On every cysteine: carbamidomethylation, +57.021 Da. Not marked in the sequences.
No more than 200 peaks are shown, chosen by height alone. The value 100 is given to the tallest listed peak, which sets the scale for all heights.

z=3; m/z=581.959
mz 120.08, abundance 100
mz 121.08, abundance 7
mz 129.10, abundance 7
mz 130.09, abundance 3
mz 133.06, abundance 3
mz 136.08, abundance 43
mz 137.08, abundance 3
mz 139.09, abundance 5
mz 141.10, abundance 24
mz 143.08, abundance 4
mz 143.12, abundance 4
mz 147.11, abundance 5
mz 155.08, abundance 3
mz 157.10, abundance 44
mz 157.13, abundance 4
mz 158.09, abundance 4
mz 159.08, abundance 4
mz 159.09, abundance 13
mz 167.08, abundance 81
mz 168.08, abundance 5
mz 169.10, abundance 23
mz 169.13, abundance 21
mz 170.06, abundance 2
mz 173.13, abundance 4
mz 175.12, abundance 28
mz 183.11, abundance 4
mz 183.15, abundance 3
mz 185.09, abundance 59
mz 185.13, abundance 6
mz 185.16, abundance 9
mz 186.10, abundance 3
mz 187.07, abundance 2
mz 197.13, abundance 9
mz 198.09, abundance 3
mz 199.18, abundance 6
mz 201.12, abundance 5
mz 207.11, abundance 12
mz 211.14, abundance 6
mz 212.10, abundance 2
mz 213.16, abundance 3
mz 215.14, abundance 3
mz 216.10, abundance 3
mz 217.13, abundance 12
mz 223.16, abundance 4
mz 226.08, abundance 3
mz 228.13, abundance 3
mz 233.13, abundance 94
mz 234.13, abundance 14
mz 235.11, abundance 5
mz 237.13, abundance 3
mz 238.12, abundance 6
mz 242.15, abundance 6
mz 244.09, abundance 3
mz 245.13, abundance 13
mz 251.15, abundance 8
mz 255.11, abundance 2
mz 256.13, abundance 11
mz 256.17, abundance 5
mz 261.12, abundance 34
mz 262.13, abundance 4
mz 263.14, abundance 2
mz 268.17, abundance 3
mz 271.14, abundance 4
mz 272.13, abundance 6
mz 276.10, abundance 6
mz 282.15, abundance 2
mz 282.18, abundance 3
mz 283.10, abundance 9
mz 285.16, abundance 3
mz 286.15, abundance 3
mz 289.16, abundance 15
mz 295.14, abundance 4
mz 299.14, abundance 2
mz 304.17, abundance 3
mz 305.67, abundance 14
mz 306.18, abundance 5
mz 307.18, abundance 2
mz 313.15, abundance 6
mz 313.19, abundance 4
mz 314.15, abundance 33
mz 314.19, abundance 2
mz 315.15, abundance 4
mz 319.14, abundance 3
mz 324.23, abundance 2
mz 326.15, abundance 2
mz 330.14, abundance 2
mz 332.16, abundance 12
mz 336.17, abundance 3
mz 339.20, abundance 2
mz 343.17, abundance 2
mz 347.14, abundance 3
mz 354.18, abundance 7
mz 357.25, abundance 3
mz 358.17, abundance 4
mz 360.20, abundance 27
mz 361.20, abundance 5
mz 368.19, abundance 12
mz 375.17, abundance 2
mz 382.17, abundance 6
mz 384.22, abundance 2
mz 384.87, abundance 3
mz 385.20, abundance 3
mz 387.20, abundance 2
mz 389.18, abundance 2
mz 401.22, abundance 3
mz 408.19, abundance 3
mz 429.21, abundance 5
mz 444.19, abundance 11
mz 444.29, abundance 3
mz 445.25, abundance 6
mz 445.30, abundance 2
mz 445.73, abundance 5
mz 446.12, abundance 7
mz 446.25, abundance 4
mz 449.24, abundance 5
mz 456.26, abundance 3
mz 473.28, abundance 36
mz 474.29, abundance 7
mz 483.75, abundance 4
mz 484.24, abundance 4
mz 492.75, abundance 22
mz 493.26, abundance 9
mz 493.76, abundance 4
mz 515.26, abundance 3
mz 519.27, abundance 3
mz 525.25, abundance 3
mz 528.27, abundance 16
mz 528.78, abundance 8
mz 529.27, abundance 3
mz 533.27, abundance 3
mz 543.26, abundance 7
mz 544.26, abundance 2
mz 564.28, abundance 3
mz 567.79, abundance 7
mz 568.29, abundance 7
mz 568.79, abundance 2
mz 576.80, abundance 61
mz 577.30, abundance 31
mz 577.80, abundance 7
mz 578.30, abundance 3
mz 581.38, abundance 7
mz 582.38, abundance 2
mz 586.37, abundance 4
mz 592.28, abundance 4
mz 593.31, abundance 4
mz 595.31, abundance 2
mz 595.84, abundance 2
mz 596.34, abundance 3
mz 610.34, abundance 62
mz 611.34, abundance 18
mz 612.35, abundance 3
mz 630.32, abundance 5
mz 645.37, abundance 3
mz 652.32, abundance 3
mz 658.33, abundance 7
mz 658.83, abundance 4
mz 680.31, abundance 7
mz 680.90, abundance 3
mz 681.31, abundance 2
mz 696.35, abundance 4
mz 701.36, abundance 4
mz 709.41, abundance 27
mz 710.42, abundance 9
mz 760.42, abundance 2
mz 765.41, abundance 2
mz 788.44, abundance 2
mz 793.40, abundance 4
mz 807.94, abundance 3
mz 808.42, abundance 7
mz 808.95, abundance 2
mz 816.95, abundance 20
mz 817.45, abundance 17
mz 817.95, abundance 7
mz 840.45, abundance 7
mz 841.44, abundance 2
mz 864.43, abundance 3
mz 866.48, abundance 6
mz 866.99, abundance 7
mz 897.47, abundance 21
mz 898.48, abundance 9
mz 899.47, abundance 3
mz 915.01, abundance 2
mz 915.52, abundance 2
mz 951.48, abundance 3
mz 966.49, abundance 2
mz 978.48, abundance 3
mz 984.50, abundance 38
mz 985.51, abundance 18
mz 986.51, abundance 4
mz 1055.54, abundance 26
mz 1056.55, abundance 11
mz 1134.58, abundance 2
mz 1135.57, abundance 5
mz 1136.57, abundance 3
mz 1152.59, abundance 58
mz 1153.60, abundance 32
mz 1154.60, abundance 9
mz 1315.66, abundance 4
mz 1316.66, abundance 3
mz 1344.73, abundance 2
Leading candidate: PSFPYPASGMVHLANR (0.99)
Modified residues: none | Molecular formula: C79H118N22O21S | Backbone bonds with an ion: 14 of 15 | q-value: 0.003 | Observed mass: 1742.855 Da
Interpreted peaks: immonium F 120.08, immonium F M+1 121.08, immonium Y 136.08, immonium Y M+1 137.08, internal-PA-CO 141.10, a2 157.10, internal-LA-CO 157.13, y1-NH3 158.09, internal-AS 159.08, b2-H2O 167.08, b2-H2O M+1 168.08, internal-PA 169.10, y1 175.12, b2 185.09, internal-LA 185.13, b2 M+1 186.10, internal-ASG-H2O 198.09, internal-SF-CO 207.11, internal-ASG 216.10, internal-FP-CO 217.13, internal-HL-CO 223.16, internal-PY-CO 233.13, internal-PY-CO M+1 234.13, internal-SF 235.11, internal-VH 237.13, internal-PAS-H2O 238.12, internal-FP 245.13, internal-HL 251.15, internal-PAS 256.13, internal-PY 261.12, internal-PY M+1 262.13, y2-NH3 272.13, internal-SGM 276.10, y2 289.16, a3 304.17, y5++ 305.67, y5++ M+1 306.18, internal-PASG 313.15, b3-H2O 314.15, b3-H2O M+1 315.15, b3 332.16, y3-NH3 343.17, internal-ASGM 347.14, internal-PYP 358.17, y3 360.20, y3 M+1 361.20, internal-SGMV 375.17, a4 401.22, internal-FPY 408.19, b4 429.21, internal-PASGM 444.19, y8++ 449.24, y4-NH3 456.26, y4 473.28, y4 M+1 474.29, y9-H2O++ 483.75, y9-NH3++ 484.24, y9++ 492.75, y9++ M+1 493.26, y9++ M+2 493.76, y10-H2O++ 519.27, y10++ 528.27, y10++ M+1 528.78, y10++ M+2 529.27, internal-PASGMV 543.26, a5 564.28, y11-H2O++ 567.79, y11-NH3++ 568.29, y11-NH3++ M+1 568.79, y11++ 576.80, y11++ M+1 577.30, y11++ M+2 577.80, y11++ M+3 578.30, b5 592.28, y5 610.34, y5 M+1 611.34, y5 M+2 612.35, y12++ 658.33, y12++ M+1 658.83, y6 709.41, y6 M+1 710.42, y7 840.45, y8 897.47, y8 M+1 898.48, y9-H2O 966.49, y9 984.50, y9 M+1 985.51, y9 M+2 986.51, y10 1055.54, y10 M+1 1056.55, y11-H2O 1134.58, y11-NH3 1135.57, y11-NH3 M+1 1136.57, y11 1152.59, y11 M+1 1153.60, y11 M+2 1154.60, y12 1315.66, y12 M+1 1316.66

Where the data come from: Proteolysis: trypsin. Mass spectrometer: Q Exactive. Fragmentation method: HCD.